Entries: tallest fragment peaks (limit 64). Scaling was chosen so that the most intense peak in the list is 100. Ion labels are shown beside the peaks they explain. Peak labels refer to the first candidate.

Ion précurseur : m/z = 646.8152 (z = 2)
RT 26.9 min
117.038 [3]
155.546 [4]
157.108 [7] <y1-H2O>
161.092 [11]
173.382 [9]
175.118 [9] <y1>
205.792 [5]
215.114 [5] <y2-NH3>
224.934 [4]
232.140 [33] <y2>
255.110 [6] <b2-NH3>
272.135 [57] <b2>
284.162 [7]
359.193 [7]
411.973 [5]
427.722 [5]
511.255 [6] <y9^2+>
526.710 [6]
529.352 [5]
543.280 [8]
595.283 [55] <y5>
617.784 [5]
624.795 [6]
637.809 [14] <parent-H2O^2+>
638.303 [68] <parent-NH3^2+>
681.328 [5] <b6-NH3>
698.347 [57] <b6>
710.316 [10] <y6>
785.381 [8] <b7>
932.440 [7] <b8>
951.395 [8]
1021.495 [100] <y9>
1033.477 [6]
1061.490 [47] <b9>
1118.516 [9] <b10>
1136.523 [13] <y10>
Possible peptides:
1) RDPTLDSFQ[+0.9840]GR [99%]
Molecular formula: C54H85N17O20
Monoisotopic mass: 1291.6157 Da
Mass error: +0.1 ppm
Share of listed intensity explained: 83%
Cleavages seen: 8 of 10
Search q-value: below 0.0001

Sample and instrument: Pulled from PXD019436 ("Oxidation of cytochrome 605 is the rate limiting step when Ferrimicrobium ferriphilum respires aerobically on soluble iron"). Biological source: Ferrimicrobium acidiphilum DSM 19497. Recorded for this sample: strain: DSM 19497; material: cells. Digestion: trypsin. Measured on Orbitrap Fusion (HCD).